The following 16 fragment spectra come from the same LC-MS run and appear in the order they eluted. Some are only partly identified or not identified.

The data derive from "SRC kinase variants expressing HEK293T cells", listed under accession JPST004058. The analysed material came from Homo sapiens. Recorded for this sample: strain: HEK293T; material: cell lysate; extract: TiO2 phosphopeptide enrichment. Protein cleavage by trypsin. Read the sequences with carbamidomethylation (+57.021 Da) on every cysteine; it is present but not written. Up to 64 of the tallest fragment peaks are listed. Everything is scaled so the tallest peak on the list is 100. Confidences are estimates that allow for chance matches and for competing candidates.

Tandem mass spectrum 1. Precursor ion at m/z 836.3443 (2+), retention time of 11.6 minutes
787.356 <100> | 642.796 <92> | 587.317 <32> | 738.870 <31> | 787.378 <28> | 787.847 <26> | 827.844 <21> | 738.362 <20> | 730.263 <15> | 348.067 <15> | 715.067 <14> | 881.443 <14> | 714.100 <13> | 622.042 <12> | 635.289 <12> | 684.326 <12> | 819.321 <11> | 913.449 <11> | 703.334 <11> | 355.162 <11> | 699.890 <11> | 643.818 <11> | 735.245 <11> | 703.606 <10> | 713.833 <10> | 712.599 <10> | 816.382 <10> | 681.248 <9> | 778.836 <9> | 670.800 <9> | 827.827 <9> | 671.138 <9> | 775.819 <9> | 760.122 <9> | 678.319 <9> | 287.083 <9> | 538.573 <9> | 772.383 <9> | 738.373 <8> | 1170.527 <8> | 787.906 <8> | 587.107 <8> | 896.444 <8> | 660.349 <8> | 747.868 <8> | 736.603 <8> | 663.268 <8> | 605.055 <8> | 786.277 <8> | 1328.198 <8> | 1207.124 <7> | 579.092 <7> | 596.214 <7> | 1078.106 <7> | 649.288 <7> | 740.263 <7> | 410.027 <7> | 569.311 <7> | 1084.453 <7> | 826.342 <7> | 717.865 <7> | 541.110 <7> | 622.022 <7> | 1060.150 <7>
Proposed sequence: Y(ph)AAPEQNNDPQQSK with an M+2 precursor
Posterior probability: 65%
Runners-up: none of these (prob. 35%)
Annotated peaks:
y11^2	642.80
y5	587.32
y6-H2O	684.33
internal PEQ	355.16
y13^2	713.83
y7	816.38
y12^2	678.32
a2	287.08
b6	740.26
y5-H2O	569.31
precursor-H2O^2	826.34

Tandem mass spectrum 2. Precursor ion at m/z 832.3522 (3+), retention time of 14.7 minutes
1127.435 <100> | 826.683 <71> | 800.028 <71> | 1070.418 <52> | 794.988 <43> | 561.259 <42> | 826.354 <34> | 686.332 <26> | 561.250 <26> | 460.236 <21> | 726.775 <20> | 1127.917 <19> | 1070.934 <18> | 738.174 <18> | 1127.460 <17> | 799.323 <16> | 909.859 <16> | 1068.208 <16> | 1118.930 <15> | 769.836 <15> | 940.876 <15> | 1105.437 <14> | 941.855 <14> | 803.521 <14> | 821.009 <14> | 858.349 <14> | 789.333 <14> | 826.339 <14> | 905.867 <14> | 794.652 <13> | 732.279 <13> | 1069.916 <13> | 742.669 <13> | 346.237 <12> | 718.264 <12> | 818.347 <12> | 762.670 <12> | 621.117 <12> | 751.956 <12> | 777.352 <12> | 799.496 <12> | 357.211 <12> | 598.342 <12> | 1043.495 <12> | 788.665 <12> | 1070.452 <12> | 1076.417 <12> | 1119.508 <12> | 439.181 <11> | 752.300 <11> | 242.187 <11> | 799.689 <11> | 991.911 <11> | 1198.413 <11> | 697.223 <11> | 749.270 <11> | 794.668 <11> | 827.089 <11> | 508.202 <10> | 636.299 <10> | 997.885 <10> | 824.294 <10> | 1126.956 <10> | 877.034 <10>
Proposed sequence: IKN(deam)GSNPETTT(ph)SGGCHSPEDTPK
Posterior probability: 70%
Runners-up: none of these (prob. 30%)
Annotated peaks:
y21^2	1127.44
precursor-NH3^3	826.68
precursor-H2O^3	826.35
y6	686.33
y4	460.24
y13^2	726.78
y10	1127.46
y21-NH3^2	1118.93
y17^2	940.88
y22^3	794.65
y20^2	1069.92
y13-NH3^2	718.26
y21^3	751.96
b3	357.21
b10	1043.50
y9	1070.45
b2	242.19
precursor-H3PO4^3	799.69
y18^2	997.89

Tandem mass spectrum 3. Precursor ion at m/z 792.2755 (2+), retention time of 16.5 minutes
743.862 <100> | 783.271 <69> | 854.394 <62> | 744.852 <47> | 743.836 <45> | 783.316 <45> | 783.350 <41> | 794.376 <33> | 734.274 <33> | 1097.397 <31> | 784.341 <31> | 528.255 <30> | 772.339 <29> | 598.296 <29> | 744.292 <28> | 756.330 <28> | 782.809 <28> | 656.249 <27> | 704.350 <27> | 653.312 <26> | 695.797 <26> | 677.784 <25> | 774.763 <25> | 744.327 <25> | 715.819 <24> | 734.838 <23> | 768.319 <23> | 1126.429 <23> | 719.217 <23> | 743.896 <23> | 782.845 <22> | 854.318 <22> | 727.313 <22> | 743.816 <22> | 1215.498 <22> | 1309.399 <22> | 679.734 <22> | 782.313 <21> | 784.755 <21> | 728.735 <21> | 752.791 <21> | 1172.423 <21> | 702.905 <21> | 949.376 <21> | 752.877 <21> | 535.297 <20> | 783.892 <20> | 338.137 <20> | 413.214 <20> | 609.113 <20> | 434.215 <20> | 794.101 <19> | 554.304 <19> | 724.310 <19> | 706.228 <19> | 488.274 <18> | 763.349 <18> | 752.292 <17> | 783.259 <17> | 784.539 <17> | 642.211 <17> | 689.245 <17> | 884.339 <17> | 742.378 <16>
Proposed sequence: no confident match

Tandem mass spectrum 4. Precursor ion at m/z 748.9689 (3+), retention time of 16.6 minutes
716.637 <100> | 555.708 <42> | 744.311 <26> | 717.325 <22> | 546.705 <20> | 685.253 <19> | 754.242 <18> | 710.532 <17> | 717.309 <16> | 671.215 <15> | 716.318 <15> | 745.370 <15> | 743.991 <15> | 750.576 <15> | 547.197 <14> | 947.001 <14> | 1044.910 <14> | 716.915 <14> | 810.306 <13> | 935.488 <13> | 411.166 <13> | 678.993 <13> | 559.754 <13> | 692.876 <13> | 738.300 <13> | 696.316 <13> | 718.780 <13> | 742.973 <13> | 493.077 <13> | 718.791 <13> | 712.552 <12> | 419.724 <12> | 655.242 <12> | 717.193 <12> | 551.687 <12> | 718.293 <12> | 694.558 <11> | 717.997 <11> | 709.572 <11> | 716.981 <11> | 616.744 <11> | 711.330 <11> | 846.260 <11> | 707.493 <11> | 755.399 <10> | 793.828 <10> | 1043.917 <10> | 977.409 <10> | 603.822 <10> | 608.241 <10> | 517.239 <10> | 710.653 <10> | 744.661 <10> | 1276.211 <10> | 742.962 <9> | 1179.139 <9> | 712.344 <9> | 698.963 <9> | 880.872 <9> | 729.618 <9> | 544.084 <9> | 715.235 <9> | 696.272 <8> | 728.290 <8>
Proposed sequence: ASSSGPRS(ph)PLDQRS(ph)PY(ph)GSR
Posterior probability: 20%
Runners-up: ASSSGPRS(ph)PLDQRS(ph)PYGS(ph)R (prob. 15%); ASSSGPRS(ph)PLDQRSPY(ph)GS(ph)R (prob. 10%); none of these (prob. 55%)
Too few site-determining ions to place the modification firmly.
Annotated peaks (best match):
y8^2	555.71
y8-H2O^2	546.71
precursor-H3PO4^3	716.32
y8-NH3^2	547.20
b8	810.31
y11^2 isotope	718.79
y11^2	718.29
b14^2	793.83
y17^2	1043.92
precursor-H2O^3	742.96
b8-H3PO4	712.34
y6-H3PO4	728.29

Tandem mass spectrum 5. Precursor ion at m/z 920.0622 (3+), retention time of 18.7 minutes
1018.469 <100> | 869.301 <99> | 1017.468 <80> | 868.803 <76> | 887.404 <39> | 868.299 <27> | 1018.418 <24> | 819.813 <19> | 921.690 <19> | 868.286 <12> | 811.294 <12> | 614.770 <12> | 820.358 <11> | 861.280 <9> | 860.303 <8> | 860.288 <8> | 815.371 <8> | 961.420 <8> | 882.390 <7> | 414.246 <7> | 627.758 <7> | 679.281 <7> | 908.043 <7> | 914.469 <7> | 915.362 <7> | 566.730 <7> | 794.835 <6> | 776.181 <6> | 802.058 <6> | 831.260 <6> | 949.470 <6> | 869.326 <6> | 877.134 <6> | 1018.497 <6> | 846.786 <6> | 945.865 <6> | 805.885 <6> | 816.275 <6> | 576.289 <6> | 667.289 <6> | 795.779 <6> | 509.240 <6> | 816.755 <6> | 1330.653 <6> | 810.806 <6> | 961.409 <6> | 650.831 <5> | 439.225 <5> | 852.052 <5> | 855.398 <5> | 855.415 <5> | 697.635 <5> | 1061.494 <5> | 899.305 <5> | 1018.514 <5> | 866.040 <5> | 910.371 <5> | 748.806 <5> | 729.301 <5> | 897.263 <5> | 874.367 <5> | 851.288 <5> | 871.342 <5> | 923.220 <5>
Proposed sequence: not identified

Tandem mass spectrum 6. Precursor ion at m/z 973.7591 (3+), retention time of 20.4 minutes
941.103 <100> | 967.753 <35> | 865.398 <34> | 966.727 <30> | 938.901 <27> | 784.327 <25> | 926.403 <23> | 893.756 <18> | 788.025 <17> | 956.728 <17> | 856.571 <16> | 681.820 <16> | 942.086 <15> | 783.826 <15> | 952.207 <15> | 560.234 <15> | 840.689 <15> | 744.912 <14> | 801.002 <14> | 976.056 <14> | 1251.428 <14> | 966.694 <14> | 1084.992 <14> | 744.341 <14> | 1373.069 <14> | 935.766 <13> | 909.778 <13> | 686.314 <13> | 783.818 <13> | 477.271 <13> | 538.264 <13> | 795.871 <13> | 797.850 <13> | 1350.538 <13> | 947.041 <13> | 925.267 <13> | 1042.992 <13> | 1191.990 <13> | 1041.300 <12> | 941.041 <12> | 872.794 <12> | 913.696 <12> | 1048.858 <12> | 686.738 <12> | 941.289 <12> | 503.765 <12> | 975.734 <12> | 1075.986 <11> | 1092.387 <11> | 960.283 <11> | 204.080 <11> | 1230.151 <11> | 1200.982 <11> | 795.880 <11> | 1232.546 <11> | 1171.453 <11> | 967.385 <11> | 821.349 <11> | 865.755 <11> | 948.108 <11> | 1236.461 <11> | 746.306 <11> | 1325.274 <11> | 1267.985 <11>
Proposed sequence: S(ph)GTPPRQGSITS(ph)PQANEQS(ph)VTPQRR
Posterior probability: 15%
Runners-up: S(ph)GTPPRQGSITS(ph)PQANEQSVT(ph)PQRR (prob. 10%); SGT(ph)PPRQGSITS(ph)PQANEQS(ph)VTPQRR (prob. 10%); SGT(ph)PPRQGSITS(ph)PQANEQSVT(ph)PQRR (prob. 5%); none of these (prob. 60%)
Too few site-determining ions to place the modification firmly.
Annotated peaks (best match):
precursor-H3PO4^3	941.10
precursor-H2O^3	967.75
y22^3	865.40
b24^2	1373.07
y8-H3PO4^2	477.27
y13^2	795.87

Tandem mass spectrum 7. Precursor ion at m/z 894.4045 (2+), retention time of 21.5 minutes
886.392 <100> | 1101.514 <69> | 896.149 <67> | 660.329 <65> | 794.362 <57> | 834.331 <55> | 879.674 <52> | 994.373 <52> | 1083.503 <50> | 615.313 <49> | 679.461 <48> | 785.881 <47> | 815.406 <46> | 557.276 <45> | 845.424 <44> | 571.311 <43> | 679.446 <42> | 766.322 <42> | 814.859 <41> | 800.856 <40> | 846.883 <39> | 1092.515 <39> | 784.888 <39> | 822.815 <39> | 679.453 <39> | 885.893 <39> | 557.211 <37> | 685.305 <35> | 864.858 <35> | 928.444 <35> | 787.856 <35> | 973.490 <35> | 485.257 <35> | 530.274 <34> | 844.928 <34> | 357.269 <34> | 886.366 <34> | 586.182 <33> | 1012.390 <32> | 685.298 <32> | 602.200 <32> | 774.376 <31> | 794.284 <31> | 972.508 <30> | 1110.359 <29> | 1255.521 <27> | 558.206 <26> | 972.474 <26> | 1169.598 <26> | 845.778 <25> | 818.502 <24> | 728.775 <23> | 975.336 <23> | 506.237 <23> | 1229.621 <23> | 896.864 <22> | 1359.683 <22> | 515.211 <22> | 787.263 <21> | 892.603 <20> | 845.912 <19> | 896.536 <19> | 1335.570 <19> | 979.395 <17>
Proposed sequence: AELY(ph)KEPTNEELNR with an M+2 precursor
Posterior probability: 55%
Runners-up: none of these (prob. 45%)
Annotated peaks:
y9	1101.51
y5	660.33
y9-H2O	1083.50
y10^2	615.31
b4	557.21
b5	685.30
y6	774.38
b10	1255.52
y8	972.47
y10	1229.62

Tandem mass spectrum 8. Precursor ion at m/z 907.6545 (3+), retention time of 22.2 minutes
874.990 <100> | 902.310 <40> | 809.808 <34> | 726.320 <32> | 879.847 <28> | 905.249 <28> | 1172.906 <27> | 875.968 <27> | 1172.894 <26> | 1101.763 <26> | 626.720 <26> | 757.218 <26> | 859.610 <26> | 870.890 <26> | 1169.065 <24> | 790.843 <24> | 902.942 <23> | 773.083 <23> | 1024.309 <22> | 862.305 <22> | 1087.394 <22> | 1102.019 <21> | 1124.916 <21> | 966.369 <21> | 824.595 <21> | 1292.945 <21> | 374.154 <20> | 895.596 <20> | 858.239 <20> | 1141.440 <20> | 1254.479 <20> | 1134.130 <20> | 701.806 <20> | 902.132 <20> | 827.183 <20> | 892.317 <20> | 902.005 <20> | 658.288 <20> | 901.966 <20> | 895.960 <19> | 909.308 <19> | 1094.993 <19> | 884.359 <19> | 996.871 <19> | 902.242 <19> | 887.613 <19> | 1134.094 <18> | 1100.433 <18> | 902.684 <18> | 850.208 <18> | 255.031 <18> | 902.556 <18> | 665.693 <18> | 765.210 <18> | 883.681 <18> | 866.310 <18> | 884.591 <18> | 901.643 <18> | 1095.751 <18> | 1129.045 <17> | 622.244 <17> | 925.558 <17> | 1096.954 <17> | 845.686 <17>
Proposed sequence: FNDS(ph)EGDDT(ph)EETEDY(ph)RQFRK
Posterior probability: 55%
Runners-up: none of these (prob. 45%)
Annotated peaks:
precursor-H3PO4^3	874.99
y10^2	726.32
y17^2	1172.91
y11^2	790.84
precursor-NH3^3	901.97
precursor-H2O^3	901.64

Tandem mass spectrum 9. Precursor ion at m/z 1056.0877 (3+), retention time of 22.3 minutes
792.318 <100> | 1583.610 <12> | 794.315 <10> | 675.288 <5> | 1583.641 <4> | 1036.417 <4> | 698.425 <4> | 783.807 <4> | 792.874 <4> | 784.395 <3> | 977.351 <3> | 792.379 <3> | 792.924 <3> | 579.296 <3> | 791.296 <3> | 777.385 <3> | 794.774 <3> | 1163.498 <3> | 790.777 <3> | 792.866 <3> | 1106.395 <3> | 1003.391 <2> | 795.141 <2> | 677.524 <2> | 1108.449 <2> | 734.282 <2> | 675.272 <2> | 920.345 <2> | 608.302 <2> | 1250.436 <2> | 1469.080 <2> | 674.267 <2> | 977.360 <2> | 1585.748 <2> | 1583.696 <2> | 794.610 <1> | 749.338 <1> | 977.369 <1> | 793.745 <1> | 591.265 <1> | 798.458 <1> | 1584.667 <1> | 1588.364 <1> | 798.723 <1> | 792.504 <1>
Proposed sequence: unassigned

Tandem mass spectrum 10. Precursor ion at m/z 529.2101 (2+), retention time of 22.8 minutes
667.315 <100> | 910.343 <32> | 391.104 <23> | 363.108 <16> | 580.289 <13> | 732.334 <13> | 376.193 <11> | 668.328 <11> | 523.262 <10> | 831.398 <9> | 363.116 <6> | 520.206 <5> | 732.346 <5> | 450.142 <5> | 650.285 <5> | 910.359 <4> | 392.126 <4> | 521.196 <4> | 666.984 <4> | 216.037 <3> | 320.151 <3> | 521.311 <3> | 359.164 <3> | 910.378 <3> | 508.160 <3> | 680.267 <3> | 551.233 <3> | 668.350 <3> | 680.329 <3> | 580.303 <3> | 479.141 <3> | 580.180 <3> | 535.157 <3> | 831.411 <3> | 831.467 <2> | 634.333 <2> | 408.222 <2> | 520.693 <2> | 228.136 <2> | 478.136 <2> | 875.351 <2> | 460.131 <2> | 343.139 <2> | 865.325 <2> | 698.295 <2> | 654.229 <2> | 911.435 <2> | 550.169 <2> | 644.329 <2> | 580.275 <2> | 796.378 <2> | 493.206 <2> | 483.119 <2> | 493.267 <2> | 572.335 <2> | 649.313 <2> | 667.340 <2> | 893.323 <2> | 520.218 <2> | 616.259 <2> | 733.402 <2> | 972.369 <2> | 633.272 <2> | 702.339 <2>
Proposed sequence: FY(ph)SGFNSR
Posterior probability: 99%
Elemental formula: C45H61N12O16P | Calculated mass: 1056.4066 Da | Matched intensity: 61%
Annotated peaks:
y6	667.32
y7	910.34
b2	391.10
a2	363.11
y5	580.29
y3	376.19
y4	523.26
precursor-H2O^2	520.21
a3	450.14
y6-NH3	650.29
y3-NH3	359.16
b4	535.16
precursor-NH3^2	520.69
b3	478.14
b3-H2O	460.13
y7-NH3	893.32

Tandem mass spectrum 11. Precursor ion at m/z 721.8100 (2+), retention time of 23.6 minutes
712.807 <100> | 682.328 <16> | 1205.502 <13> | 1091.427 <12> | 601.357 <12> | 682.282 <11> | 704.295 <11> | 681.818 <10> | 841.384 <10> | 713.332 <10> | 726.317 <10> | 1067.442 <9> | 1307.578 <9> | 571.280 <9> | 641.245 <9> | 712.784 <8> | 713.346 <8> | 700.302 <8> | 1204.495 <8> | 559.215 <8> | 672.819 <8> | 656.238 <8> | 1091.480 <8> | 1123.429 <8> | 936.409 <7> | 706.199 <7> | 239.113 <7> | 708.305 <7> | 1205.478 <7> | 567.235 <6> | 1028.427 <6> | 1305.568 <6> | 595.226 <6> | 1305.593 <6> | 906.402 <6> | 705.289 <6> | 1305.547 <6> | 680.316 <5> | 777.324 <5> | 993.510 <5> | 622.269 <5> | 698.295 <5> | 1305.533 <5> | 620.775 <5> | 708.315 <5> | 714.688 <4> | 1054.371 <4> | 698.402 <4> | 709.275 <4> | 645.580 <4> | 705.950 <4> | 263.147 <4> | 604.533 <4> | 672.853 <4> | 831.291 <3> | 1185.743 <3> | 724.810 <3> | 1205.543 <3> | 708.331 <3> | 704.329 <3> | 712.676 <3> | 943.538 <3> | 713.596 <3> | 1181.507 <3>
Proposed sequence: HTIY(ph)INNMNDK
Posterior probability: 85%
Runners-up: none of these (prob. 15%)
Elemental formula: C58H92N17O22PS | Calculated mass: 1441.6061 Da | Matched intensity: 35% | Species: Homo sapiens | Cleavage: one end was not made by the enzyme
Annotated peaks:
precursor-H2O^2	712.81
y8	1091.43
b8	1067.44
y9	1204.50
precursor-H3PO4^2	672.82
b7	936.41
b2	239.11
a4	567.24
b4	595.23
y10	1305.55
a5	680.32
b5	708.32

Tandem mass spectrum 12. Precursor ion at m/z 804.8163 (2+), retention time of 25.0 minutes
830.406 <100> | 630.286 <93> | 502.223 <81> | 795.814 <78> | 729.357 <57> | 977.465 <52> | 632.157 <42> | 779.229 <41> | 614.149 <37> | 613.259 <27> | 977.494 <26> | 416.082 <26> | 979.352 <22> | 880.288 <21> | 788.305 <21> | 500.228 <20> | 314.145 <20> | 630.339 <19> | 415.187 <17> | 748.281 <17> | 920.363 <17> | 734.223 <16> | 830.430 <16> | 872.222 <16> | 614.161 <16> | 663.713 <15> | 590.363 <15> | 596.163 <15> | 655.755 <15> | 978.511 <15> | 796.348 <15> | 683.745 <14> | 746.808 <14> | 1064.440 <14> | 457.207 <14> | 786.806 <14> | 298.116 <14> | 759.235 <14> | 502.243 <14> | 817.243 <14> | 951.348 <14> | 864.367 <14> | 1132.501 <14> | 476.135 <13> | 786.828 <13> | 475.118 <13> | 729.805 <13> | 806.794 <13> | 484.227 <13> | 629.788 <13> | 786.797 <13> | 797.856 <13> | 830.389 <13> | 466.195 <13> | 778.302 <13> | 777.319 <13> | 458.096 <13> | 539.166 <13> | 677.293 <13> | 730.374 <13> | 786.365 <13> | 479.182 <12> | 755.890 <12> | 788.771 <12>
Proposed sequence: Y(ph)GDSEFTVQSTTGH
Posterior probability: 99%
Elemental formula: C65H94N17O29P | Calculated mass: 1607.6141 Da | Matched intensity: 51% | Species: Homo sapiens | Cleavage: one end was not made by the enzyme
Annotated peaks:
y8	830.41
y6	630.29
y5	502.22
precursor-H2O^2	795.81
y7	729.36
y9	977.47
b5	632.16
b6	779.23
b5-H2O	614.15
y6-NH3	613.26
b3	416.08
b8	979.35
b7	880.29
y3	314.15
y4	415.19
a8	951.35

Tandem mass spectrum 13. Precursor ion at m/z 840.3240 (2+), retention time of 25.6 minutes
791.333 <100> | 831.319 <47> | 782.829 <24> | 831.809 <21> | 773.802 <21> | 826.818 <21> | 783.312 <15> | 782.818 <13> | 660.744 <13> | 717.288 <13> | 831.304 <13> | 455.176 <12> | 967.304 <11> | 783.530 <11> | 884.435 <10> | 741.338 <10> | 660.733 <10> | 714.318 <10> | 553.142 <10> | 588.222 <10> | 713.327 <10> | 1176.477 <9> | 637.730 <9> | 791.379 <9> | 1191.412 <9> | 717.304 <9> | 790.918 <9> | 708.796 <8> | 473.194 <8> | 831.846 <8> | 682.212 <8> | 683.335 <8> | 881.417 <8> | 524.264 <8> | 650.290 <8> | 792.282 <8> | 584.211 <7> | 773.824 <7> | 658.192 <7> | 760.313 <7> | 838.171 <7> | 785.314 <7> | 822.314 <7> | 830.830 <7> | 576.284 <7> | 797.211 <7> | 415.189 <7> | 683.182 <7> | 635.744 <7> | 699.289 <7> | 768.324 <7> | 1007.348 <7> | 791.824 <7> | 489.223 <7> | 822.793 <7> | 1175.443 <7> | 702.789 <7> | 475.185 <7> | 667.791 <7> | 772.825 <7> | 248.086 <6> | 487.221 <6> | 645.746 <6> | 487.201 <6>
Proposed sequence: GPEQT(ph)ADDADDAAGHK with an M+2 precursor
Posterior probability: 60%
Runners-up: none of these (prob. 40%)
Annotated peaks:
b15-H3PO4^2	717.29
y7	713.33

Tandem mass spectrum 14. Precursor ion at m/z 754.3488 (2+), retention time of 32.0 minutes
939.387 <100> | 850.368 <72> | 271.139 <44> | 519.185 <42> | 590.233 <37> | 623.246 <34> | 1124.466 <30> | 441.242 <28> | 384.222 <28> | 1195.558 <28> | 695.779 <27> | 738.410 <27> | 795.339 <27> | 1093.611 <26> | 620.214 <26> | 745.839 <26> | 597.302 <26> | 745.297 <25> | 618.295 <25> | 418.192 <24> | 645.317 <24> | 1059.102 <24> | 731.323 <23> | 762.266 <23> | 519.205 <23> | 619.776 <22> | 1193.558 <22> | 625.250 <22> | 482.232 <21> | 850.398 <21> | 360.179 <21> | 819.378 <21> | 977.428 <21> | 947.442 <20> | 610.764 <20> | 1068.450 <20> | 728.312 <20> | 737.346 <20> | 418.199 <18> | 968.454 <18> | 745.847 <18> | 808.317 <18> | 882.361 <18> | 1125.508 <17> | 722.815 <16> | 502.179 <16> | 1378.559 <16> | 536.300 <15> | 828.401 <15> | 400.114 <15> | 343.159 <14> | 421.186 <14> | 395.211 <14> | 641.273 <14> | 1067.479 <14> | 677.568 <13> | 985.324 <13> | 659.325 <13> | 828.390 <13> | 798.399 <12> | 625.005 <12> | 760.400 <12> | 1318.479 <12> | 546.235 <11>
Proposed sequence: GVNIGGAGSYIY(ph)EK
Posterior probability: 95%
Elemental formula: C64H99N16O24P | Calculated mass: 1506.6756 Da | Matched intensity: 25% | Species: Homo sapiens
Annotated peaks:
y7	939.39
b3	271.14
y3	519.19
y10	1124.47
b5	441.24
b4	384.22
y5	795.34
precursor-NH3^2	745.84
y11-NH3^2	610.76
y6	882.36

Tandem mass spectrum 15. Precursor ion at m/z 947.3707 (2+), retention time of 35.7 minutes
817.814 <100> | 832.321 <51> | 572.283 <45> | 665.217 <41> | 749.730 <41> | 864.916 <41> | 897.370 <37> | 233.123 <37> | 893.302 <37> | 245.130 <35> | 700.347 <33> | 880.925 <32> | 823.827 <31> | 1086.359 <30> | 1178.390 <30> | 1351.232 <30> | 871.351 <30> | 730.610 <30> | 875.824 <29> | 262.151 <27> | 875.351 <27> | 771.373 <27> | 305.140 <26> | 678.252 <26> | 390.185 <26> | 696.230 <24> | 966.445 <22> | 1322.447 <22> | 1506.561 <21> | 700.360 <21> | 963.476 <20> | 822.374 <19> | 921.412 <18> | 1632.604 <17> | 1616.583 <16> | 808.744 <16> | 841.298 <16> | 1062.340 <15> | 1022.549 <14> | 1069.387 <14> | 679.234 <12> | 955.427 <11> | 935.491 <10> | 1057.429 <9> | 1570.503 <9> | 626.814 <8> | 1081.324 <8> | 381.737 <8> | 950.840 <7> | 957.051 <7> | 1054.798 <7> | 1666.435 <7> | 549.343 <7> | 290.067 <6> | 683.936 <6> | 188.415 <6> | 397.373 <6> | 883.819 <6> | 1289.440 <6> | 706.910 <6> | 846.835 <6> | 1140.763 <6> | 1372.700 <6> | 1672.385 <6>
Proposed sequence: PYQCEY(ph)CLQYFSR
Posterior probability: 25%
Runners-up: none of these (prob. 75%)
Annotated peaks:
y4	572.28
y5	700.35
y2	262.15
b5	678.25
b9	1322.45
b11	1632.60
y11-NH3	1616.58
y7-H2O	955.43
b7	1081.32

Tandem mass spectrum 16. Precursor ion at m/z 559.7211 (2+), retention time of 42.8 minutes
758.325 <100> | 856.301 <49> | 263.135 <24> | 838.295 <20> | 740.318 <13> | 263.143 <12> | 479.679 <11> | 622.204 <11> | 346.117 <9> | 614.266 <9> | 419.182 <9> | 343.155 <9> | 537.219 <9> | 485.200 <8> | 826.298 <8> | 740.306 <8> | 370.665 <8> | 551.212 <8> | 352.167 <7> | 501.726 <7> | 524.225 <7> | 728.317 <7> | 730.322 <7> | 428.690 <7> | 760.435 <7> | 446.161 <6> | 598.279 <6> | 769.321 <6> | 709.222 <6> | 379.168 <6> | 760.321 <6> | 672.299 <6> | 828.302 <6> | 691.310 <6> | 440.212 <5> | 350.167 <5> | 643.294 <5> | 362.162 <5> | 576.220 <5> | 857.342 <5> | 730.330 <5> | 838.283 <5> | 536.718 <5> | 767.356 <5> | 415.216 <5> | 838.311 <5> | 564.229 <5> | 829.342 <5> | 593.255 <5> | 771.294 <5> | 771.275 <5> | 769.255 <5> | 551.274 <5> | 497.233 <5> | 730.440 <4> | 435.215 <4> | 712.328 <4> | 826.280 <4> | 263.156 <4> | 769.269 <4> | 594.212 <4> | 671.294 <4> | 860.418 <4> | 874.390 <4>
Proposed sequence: GS(ph)PHYFSPF
Posterior probability: 90%
Elemental formula: C51H64N11O16P | Calculated mass: 1117.4270 Da | Matched intensity: 41% | Species: Homo sapiens | Cleavage: one end was not made by the enzyme
Annotated peaks:
b7-H3PO4	758.33
b7	856.30
b7-H2O	838.30
y2	263.14
b5	622.20
precursor-NH3^2	551.21
b5-H3PO4	524.23
a7	828.30
y3	350.17
y4	497.23
b6	769.27
b6-H3PO4	671.29